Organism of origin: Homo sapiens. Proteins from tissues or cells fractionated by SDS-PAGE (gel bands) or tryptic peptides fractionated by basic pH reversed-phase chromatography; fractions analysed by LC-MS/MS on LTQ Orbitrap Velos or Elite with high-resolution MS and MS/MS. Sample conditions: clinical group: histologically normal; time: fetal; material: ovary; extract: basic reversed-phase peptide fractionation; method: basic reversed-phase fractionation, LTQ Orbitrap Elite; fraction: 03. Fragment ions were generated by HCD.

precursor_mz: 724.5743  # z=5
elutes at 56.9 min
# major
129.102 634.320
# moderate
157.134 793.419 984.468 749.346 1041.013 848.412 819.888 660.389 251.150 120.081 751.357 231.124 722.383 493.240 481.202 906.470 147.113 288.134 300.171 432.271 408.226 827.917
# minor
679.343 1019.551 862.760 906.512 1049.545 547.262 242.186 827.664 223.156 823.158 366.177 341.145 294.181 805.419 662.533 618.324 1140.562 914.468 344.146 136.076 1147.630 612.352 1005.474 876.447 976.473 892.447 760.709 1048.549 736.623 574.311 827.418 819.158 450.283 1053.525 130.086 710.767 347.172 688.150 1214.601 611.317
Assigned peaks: y1 = 147.113, y2 = 294.181, y3 = 408.226, y5 = 634.320, y6 = 749.346, y7 = 848.412, y8++ = 493.240, y12++ = 751.357, y13++ = 819.888, y16++ = 984.468, y17++ = 1041.013, y19++ = 1140.562, y19+++ = 760.709, b4 = 450.283, b7 = 793.419, b8 = 906.512, y1-H2O = 129.102, y1-NH3 = 130.086, y6-H2O++ = 366.177, b4-H2O = 432.271, b6-H2O = 660.389, a2 = 157.134, int(HL-CO) = 223.156, int(IK) = 242.186, int(HL) = 251.150, int(PEN) = 341.145, int(LDD) = 344.146, int(FAQ) = 347.172, int(HLDD) = 481.202, Imm-F = 120.081
Rank 1: AIKHLDDLKGTFAQLSELHC(+57.02)DKLHVDPENFK
Probability: 99%
Also possible: none
Share of listed intensity explained: 65% | Protein: Hemoglobin subunit gamma-2 (HBG2, P69892) | Position in protein: 75-105